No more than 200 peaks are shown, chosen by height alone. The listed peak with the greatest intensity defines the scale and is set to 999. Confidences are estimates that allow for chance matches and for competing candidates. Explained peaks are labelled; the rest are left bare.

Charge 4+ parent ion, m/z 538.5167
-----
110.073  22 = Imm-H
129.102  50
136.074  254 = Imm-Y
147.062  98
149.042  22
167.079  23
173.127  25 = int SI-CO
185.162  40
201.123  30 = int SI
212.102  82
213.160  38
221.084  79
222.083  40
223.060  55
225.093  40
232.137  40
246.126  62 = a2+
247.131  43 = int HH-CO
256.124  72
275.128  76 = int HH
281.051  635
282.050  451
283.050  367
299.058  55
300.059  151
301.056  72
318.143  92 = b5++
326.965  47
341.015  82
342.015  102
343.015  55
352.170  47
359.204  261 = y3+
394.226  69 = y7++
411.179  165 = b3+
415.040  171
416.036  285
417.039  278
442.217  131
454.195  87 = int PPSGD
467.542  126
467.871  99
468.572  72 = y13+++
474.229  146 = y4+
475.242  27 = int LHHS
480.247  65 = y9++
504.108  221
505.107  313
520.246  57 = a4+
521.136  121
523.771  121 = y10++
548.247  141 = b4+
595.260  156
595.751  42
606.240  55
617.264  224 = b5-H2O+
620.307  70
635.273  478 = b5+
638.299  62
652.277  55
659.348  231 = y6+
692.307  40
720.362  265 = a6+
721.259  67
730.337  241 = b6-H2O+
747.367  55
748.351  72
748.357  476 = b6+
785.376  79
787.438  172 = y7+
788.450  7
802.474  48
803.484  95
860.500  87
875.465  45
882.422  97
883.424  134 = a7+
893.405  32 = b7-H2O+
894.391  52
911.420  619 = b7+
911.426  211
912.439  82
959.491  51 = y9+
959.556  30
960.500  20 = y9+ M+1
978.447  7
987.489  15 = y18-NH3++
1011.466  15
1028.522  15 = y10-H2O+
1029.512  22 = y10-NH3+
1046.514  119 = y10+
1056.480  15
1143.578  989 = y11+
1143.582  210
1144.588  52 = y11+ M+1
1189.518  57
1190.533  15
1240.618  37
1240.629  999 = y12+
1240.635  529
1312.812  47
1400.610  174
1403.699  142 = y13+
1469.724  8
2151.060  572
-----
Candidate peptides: {"C(+57.02)LHHSIYPPSGDKGKDSPR": "confident, 99%"}
Modified residues: carbamidomethylation on C1; Calculated mass: 2150.0327 Da; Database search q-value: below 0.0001; From protein: A-kinase anchoring protein 4 (AKAP4, A0A286ZWH7); Residues: 252-270; Precursor neutral mass: 2150.038 Da

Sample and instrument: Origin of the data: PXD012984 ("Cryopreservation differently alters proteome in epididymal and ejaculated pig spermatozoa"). Origin (species): Sus scrofa domesticus. The sample: material: spermatozoa. Digested with trypsin. Instrument = TripleTOF 5600.